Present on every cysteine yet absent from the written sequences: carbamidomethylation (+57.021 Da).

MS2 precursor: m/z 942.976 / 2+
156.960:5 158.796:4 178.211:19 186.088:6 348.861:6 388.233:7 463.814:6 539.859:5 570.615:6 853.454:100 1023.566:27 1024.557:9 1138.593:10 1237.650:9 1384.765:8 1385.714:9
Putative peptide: GQSEVFVDGLPGVPDNVR
Conf.: 0.90
Theoretical neutral mass: 1883.9377 Da
Matched intensity: 67%
Bond coverage: 6 of 17
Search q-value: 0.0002
Neutral mass: 1883.937 Da
Fragment ions:
156.960 5 unassigned
158.796 4 unassigned
178.211 19 unassigned
186.088 6 b2
348.861 6 unassigned
388.233 7 y3
463.814 6 unassigned
539.859 5 unassigned
570.615 6 unassigned
853.454 100 y8
1023.566 27 y10
1024.557 9 unassigned
1138.593 10 y11
1237.650 9 y12
1384.765 8 unassigned
1385.714 9 unassigned

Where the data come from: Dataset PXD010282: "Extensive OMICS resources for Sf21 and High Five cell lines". The study covers Spodoptera frugiperda and Trichoplusia ni. Peptides were produced with trypsin as the protease. Multiply charged fragments may be listed at their singly charged m/z, since the data were charge-deconvoluted.